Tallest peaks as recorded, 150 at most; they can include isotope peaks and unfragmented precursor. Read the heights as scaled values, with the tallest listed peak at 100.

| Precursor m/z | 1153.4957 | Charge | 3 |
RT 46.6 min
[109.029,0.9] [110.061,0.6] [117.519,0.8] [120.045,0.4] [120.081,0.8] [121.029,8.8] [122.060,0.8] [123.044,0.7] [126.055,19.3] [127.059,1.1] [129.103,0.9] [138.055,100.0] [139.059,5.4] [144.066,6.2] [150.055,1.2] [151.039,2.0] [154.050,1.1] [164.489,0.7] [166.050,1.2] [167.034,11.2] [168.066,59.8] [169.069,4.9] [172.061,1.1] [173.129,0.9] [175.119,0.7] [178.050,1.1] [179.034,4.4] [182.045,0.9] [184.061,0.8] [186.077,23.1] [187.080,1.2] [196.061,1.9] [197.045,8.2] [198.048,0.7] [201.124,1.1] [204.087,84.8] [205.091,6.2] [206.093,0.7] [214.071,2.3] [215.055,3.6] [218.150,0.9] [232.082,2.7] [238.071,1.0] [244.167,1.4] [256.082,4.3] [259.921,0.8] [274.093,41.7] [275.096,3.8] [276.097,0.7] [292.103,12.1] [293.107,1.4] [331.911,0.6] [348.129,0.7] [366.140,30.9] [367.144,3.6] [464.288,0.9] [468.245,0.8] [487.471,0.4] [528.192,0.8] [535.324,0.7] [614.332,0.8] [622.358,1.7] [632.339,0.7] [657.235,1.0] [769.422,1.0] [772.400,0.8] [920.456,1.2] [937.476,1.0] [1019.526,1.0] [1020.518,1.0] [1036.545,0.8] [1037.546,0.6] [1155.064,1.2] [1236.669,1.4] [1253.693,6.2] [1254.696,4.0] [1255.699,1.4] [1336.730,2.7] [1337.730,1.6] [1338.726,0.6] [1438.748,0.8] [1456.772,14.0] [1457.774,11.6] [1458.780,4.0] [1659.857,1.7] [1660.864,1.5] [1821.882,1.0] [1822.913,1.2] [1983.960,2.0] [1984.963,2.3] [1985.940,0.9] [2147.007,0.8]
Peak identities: 129.10 (y(1)-H2O), 138.06 (HexNAc fragment), 139.06 (HexNAc fragment iso1), 144.07 (HexNAc fragment), 168.07 (HexNAc-2H2O), 169.07 (HexNAc-2H2O iso1), 186.08 (HexNAc-H2O), 187.08 (HexNAc-H2O iso1), 201.12 (b(2)), 204.09 (HexNAc), 205.09 (HexNAc iso1), 206.09 (HexNAc iso2), 274.09 (NeuAc-H2O), 275.10 (NeuAc-H2O iso1), 276.10 (NeuAc-H2O iso2), 292.10 (NeuAc), 293.11 (NeuAc iso1), 366.14 (HexHexNAc), 367.14 (HexHexNAc iso1), 622.36 (y(6)), 657.24 (HexHexNAcNeuAc), 769.42 (y(7)), 920.46 (b(9)-NH3), 1019.53 (b(10)-NH3), 1253.69 (Y0), 1254.70 (Y0 iso1), 1255.70 (Y0 iso2), 1456.77 (Y1), 1457.77 (Y1 iso1), 1458.78 (Y1 iso2), 1659.86 (Y2), 1660.86 (Y2 iso1), 1821.88 (Y3), 1983.96 (Y4), 1984.96 (Y4 iso1)
Call: TVLGN(HexNAc4Hex5NeuAc2)FSAFVAK
Estimated probability: 0.90
Runners-up: n/a
Modified residues: an N-glycan of composition HexNAc4Hex5NeuAc2 on N5 | Elemental formula: C143H228N20O77 | Calculated monoisotopic mass: 3457.4540 Da | Mass error: +3.3 ppm | Bonds covered: 3 of 11 | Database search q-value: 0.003 | Protein's organism: Equus caballus | Residues whose order the peaks leave open: T1-V2, L3-N5, S7-K12

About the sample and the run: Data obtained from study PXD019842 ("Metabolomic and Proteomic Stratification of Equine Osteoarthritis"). Sample organism: Equus caballus. Recorded for this sample: material: synovial fluid; extract: native (no depletion). Digestion protease: trypsin. The spectra were recorded on Q Exactive.